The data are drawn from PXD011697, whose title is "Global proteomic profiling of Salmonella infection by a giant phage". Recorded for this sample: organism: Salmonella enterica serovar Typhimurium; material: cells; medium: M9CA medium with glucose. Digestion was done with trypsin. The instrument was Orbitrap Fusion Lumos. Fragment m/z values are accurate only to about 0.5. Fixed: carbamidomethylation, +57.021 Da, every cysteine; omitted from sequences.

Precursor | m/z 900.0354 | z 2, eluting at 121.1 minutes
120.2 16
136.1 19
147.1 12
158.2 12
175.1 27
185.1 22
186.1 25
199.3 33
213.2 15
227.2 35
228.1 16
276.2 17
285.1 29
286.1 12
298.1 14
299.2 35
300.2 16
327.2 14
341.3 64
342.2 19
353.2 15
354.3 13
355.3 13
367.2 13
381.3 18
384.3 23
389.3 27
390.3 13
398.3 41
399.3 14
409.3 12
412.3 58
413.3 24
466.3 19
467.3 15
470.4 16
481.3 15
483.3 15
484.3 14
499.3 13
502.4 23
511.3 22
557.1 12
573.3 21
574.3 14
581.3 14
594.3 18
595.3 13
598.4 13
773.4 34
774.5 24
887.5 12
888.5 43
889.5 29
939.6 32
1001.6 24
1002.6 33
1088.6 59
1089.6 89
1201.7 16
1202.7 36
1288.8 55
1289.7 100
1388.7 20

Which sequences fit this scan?
LLNAVSLSLDSLALLTR
How sure: 99%

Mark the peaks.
[(175.1, "y1"), (276.2, "y2"), (389.3, "y3"), (502.4, "y4"), (573.3, "y5"), (773.4, "y7"), (888.5, "y8"), (1001.6, "y9"), (1088.6, "y10"), (1201.7, "y11"), (1288.8, "y12"), (227.2, "b2"), (341.3, "b3"), (412.3, "b4"), (511.3, "b5"), (598.4, "b6"), (158.2, "y1-NH3"), (581.3, "b6-NH3"), (199.3, "a2"), (384.3, "a4"), (483.3, "a5"), (889.5, "y8 13C")]

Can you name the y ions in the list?
y1, y2, y3, y4, y5, y7, y8, y9, y10, y11 and y12.

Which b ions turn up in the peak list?
b2, b3, b4, b5 and b6.

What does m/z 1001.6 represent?
m/z 1001.6, ion y9, the last 9 residues (LDSLALLTR), charge 1+.